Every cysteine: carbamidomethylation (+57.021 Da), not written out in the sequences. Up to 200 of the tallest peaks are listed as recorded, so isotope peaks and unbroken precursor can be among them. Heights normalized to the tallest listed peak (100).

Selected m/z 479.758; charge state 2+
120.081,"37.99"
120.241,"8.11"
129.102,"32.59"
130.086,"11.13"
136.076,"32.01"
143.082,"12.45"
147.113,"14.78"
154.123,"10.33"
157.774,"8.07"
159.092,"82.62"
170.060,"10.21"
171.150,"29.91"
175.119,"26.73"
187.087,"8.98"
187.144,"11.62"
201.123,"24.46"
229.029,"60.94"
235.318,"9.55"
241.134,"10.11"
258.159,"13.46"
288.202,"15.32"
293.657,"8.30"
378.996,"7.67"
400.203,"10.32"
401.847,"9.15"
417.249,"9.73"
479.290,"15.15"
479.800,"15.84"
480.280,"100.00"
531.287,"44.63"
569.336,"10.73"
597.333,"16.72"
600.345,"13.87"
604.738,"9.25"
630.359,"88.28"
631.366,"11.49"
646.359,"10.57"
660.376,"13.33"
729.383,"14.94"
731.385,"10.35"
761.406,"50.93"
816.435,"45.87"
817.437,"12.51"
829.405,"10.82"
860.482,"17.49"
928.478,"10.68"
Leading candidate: AAWVNEIR
ID confidence: secure, 99%
Explained intensity: 35% | Backbone bonds with an ion: 6 of 7 | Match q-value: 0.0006 | Protein match: Guanine nucleotide exchange factor DBS (MCF2L, O15068) | Species: Homo sapiens | Observed mass: 957.501 Da
Identified fragments: 143.082 = b2, 159.092 = immonium W, 175.119 = y1, 288.202 = y2, 400.203 = y6-NH3++, 417.249 = y3, 531.287 = y4, 630.359 = y5, 631.366 = y5 isotope, 816.435 = y6, 817.437 = y6 isotope

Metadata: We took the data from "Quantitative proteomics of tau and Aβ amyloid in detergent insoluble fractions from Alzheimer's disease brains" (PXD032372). The sample is from Homo sapiens. Recorded for this sample: material: frontal cortex; clinical group: Alzheimer's disease. Enzyme: trypsin. Acquired on Orbitrap Eclipse with HCD.